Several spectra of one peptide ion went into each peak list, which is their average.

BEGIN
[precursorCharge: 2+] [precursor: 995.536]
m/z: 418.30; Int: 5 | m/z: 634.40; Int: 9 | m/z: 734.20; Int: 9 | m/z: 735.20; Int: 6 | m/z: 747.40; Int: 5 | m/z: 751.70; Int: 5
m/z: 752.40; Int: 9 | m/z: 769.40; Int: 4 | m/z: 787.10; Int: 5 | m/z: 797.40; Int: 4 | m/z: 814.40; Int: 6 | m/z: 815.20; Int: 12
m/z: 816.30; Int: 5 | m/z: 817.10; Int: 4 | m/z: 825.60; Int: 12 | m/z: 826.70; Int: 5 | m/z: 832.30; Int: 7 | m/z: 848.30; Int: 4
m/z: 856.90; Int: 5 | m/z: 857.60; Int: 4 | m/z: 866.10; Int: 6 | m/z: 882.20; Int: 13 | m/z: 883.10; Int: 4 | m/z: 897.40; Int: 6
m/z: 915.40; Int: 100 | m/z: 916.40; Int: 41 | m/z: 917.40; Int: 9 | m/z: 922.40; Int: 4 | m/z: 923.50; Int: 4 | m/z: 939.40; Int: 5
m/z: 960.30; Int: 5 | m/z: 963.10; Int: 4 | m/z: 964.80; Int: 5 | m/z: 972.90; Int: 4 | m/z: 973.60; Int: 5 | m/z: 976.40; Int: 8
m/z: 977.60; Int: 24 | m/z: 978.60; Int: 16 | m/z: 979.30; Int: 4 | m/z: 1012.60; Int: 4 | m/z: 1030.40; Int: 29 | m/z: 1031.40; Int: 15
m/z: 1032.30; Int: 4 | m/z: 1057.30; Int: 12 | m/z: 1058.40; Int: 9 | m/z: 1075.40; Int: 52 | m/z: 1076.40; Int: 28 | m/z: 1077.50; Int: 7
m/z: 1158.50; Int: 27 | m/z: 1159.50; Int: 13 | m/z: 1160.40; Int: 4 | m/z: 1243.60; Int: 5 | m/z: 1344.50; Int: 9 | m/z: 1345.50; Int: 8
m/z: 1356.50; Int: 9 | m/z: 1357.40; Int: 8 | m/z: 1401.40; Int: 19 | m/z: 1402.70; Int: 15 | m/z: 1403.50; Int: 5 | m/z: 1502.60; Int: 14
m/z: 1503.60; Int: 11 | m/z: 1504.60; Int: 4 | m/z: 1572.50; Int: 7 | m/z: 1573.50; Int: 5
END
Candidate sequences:
1) LNLFTGWKDPALSETGIK (prob. 99%)
Chemical formula: C92H144N22O27
Bonds covered: 9 of 17
Organism: Schizosaccharomyces pombe
Stretches of unproven order: L1-N2, T5-G6, P10-A11, S13-K18
Assigned peaks:
ion	m/z
y7+	747.40
y9+	915.40
y10+	1030.40
y11+	1158.50
y12+	1344.50
y14+	1502.60
y14++	751.70
y15++	825.60
y16++	882.20
b7+	832.30
b8+	960.30
b9+	1075.40
b11+	1243.60
b12+	1356.50
y9-H2O+	897.40
b7-H2O+	814.40
b7-NH3+	815.20
b7-NH3+ M+1	816.30
y9+ M+1	916.40
y10+ M+1	1031.40
b9+ M+1	1076.40
y11+ M+1	1159.50
y12+ M+1	1345.50
b12+ M+1	1357.40
y14+ M+1	1503.60

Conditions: The biological material was derived from Schizosaccharomyces pombe. Peptides were fragmented with CID. Low-resolution MS/MS; allow 0.5 m/z on fragment masses.